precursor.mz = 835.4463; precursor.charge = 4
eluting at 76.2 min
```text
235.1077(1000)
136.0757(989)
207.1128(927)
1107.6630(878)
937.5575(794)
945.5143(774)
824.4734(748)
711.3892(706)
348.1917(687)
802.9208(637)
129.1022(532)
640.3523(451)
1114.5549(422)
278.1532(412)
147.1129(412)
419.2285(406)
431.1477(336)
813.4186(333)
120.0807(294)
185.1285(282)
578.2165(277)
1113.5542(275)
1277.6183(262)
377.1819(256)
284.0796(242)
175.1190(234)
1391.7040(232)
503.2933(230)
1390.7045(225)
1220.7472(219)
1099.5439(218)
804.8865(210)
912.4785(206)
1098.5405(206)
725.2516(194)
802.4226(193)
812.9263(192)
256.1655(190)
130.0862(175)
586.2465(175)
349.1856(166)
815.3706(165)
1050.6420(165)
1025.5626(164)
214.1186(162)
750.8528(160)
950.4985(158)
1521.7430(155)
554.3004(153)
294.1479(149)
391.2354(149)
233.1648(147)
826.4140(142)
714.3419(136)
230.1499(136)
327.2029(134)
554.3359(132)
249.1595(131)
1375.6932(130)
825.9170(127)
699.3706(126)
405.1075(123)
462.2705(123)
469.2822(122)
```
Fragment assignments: 136.08 (imm(Y)), 175.12 (y1+), 185.13 (IA internal), 207.11 (a2+), 235.11 (b2+), 256.17 (IAA internal), 348.19 (b3+), 391.24 (a4+), 405.11 (C(+57.02)DE internal), 419.23 (b4+), 469.28 (y8++), 503.29 (y4+), 554.34 (y10++), 640.35 (y5+), 711.39 (y6+), 812.93 (y14++), 824.47 (y7+), 937.56 (y8+), 950.50 (y27+++), 1050.64 (y9+), 1107.66 (y10+), 1220.75 (y11+)
Leading candidate: AYIAAPSGSAADKVVIEAC(+57.02)DELGIILAHTNLR
Estimated confidence: highly likely, 90%
Runners-up: none close
Formula: C146H240N40O47S; Precursor error: +6.6 ppm

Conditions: Sample species: Homo sapiens. Experimental condition: clinical group: histologically normal; time: adult; material: natural killer cells; extract: basic reversed-phase peptide fractionation; method: basic reversed-phase fractionation, LTQ Orbitrap Elite; fraction: 22. Note that fragmentation was by HCD.